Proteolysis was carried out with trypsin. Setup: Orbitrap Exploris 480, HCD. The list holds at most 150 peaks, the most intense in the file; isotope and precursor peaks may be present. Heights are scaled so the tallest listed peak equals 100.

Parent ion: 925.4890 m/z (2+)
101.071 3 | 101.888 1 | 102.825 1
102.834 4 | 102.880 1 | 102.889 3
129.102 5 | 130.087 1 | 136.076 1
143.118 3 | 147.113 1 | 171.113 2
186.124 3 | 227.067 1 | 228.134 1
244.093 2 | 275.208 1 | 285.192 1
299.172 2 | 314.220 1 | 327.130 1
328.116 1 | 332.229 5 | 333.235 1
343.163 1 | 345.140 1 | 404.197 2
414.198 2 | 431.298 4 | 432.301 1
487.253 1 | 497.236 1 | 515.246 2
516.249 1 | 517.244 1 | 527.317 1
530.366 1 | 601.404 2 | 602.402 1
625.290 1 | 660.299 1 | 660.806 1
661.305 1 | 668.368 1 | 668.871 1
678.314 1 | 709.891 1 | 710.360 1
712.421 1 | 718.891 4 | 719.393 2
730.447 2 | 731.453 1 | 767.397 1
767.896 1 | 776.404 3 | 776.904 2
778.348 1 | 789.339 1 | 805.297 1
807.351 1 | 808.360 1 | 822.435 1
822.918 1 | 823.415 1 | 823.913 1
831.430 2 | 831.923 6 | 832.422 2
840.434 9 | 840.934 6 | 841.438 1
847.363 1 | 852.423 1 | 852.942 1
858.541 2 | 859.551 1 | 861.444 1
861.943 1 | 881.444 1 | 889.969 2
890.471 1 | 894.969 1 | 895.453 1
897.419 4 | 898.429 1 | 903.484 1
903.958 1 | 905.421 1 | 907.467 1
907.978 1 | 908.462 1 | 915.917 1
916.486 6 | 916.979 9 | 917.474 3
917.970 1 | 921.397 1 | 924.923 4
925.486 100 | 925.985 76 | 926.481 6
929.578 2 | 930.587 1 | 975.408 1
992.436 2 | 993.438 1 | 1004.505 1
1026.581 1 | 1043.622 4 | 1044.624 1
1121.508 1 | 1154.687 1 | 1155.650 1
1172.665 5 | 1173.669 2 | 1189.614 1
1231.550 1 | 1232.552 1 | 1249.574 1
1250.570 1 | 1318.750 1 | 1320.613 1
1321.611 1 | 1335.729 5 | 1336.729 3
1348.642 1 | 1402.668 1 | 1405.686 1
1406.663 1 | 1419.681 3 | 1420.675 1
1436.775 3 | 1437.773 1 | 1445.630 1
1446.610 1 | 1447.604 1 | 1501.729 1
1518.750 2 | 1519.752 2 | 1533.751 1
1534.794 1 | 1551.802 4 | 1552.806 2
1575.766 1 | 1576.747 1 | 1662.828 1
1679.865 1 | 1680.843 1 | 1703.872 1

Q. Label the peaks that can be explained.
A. y1 at 147.113; y2 at 275.208; y3 at 332.229; y4 at 431.298; y5 at 530.366; y6 at 601.404; y7 at 730.447; y8 at 858.541; y9 at 929.578; y10 at 1043.622; y11 at 1172.665; y12 at 1335.729; y12^2 at 668.368; y13 at 1436.775; y13^2 at 718.891; y14 at 1551.802; y14^2 at 776.404; y15 at 1679.865; y15^2 at 840.434; y16^2 at 889.969; b2 at 171.113; b3 at 299.172; b4 at 414.198; b5 at 515.246; b6 at 678.314; b7 at 807.351; b8 at 921.397; b9 at 992.436; b11 at 1249.574; b11^2 at 625.290; b12 at 1320.613; b13 at 1419.681; b14 at 1518.750; b15 at 1575.766; b16 at 1703.872; y1-H2O at 129.102; y1-NH3 at 130.087; y3-H2O at 314.220; y13-H2O^2 at 709.891; y14-H2O^2 at 767.397; y15-NH3 at 1662.828; y15-H2O^2 at 831.430; y15-NH3^2 at 831.923; b5-H2O at 497.236; b6-H2O at 660.299; b7-H2O at 789.339; b9-NH3 at 975.408; b11-H2O at 1231.550; b11-NH3 at 1232.552; b14-NH3 at 1501.729; a2 at 143.118; a5 at 487.253; precursor-H2O^2 at 916.486; precursor-NH3^2 at 916.979; precursor^2 at 925.486; GK internal at 186.124; VQ internal at 228.134; QD internal at 244.093; VGK internal at 285.192; QDT-H2O internal at 327.130; VQD internal at 343.163; QDT internal at 345.140; imm Q at 101.071; imm Y at 136.076; y3 13C at 333.235; y4 13C at 432.301; b5 13C at 516.249; y6 13C at 602.402; b6-H2O 13C at 661.305; y12^2 13C at 668.871; y13^2 13C at 719.393; y7 13C at 731.453; y14-H2O^2 13C at 767.896; y14^2 13C at 776.904; b7 13C at 808.360; y15-NH3^2 13C at 832.422; y15^2 13C at 840.934; y15^2 13C2 at 841.438; y8 13C at 859.551; y16^2 13C at 890.471; precursor-NH3^2 13C at 917.474; precursor-NH3^2 13C2 at 917.970; precursor^2 13C at 925.985; precursor^2 13C2 at 926.481; y9 13C at 930.587; b9 13C at 993.438; y10 13C at 1044.624; y11 13C at 1173.669; b11 13C at 1250.570; b12 13C at 1321.611; y12 13C at 1336.729; b13 13C at 1420.675; y13 13C at 1437.773; b14 13C at 1519.752; y14 13C at 1552.806

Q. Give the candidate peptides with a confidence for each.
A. AVQDTYENAKEAVVGKK
Probability correct: 99%

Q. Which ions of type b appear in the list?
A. b2, b3, b4, b5, b6, b7, b8, b9, b11, b12, b13, b14, b15 and b16.

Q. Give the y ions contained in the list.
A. y1, y2, y3, y4, y5, y6, y7, y8, y9, y10, y11, y12, y13, y14, y15 and y16.

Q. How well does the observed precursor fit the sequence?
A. The expected m/z is 925.4863, making the error +2.9 ppm.